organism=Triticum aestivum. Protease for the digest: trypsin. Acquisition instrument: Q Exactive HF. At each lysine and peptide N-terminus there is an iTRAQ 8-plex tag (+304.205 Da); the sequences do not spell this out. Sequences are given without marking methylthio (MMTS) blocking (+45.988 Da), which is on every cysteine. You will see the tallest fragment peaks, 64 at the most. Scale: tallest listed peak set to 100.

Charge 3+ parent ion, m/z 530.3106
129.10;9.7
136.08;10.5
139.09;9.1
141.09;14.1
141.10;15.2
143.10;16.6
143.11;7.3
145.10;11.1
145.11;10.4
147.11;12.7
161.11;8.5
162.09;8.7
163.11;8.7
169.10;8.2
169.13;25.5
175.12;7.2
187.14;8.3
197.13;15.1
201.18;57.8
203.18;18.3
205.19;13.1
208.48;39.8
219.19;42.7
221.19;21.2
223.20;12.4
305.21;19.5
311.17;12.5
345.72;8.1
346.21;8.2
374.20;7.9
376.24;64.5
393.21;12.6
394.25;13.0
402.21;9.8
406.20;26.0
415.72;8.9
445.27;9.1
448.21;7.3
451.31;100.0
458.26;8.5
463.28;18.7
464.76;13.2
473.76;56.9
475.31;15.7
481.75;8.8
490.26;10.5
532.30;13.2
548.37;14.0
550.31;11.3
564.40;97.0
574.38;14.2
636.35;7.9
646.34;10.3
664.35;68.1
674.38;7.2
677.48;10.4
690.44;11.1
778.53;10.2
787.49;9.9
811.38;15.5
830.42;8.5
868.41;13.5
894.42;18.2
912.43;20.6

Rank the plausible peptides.
ASSNM(ox)TLLK
Confidence: very strong, 99%

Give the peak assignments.
305.21 whole tag, 376.24 b(1), 445.27 b(2)-H2O, 451.31 y(1), 463.28 b(2), 532.30 b(3)-H2O, 550.31 b(3), 564.40 y(2), 636.35 a(4), 646.34 b(4)-H2O, 664.35 b(4), 677.48 y(3), 778.53 y(4), 811.38 b(5), 894.42 b(6)-H2O, 912.43 b(6)

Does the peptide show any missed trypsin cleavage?
It has none.

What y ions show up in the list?
y1, y2, y3 and y4.

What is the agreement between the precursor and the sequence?
With a calculated m/z of 530.3111, the error comes to -1.0 ppm.

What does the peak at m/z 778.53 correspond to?
m/z 778.53 is identified as y(4), representing the last 4 residues (TLLK), charge 1+.